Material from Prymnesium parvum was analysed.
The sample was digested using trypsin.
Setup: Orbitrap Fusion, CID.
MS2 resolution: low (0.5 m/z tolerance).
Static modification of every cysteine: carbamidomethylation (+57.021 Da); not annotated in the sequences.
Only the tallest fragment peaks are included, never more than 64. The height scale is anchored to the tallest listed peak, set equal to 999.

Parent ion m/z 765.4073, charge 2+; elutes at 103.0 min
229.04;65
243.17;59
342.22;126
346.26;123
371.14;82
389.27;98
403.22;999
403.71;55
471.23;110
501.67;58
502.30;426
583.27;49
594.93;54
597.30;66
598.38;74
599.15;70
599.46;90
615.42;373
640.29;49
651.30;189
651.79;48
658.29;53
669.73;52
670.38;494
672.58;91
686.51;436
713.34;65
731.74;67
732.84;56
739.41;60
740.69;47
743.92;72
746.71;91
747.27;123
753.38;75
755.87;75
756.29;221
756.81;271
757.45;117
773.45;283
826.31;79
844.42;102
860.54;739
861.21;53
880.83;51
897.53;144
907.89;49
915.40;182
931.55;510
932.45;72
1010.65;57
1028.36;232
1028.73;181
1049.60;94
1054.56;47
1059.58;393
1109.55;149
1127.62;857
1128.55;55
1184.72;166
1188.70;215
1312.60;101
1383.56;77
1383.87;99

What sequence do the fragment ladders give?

The precursor's neutral mass is 1528.800 Da, given m/z 765.4073 and charge 2+.

With water plus a proton (19.018) as the starting point, the y ladder from the C-terminus reads:
y 346.26: +327.24 = a stretch of undetermined residues
y 403.22: +56.96 = G
y 502.30: +99.08 = V
y 615.42: +113.12 = L/I
y 686.51: +71.09 = A
y 773.45: +86.94 = S
y 860.54: +87.09 = S
y 931.55: +71.01 = A
y 1059.58: +128.03 = K/Q
y 1188.70: +129.12 = E
Delta (MH+ - last y): 341.11 = a stretch of undetermined residues

Start at 1.007 (a proton) and follow the b series from the N-terminus:
b2 229.04: +228.03 = a gap that could be D + L/I, or E + V, or M + P, or N + N
b3 342.22: +113.18 = L/I
b4 471.23: +129.01 = E
b5 599.46: +128.23 = K/Q
b6 670.38: +70.92 = A
b8 844.42: +174.04 = possibly S + S
b9 915.40: +70.98 = A
b11 1127.62: +212.22 = a gap that could be D + P, or L/I + V
b12 1184.72: +57.10 = G
b13 1312.60: +127.88 = K/Q
b14 1383.87: +71.27 = A
Spacing between the final b ion and MH+ minus water: 127.93 = K/Q

Combined: <228.03>LE(K/Q)ASSALVG(K/Q)A(K/Q). These steps give only the mass of each gap. Read L as L or I.

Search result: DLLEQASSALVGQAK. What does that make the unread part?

228.03 = DL (calculated 228.111)
Its calculated mass is 1528.810 Da, and the precursor gives 1528.800.

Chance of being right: 0.99
Peak annotations: 403.22 is y4; 1127.62 is b11; 860.54 is y9; 931.55 is y10; 670.38 is b6; 686.51 is y7; 502.30 is y5; 1059.58 is y11; 615.42 is y6; 773.45 is y8; 756.29 is prec-H2O++; 1188.70 is y12; 651.30 is y13++; 915.40 is b9; 1184.72 is b12; 1109.55 is b11-H2O; 897.53 is b9-H2O; 342.22 is b3; 346.26 is y3; 471.23 is b4; 844.42 is b8; 1312.60 is b13; 1383.87 is b14; 599.46 is b5; 826.31 is b8-H2O; 598.38 is y6-NH3; 932.45 is y10 iso1; 229.04 is b2; 739.41 is b7-H2O; 1010.65 is b10-H2O; 1128.55 is b11 iso1; 594.93 is y12++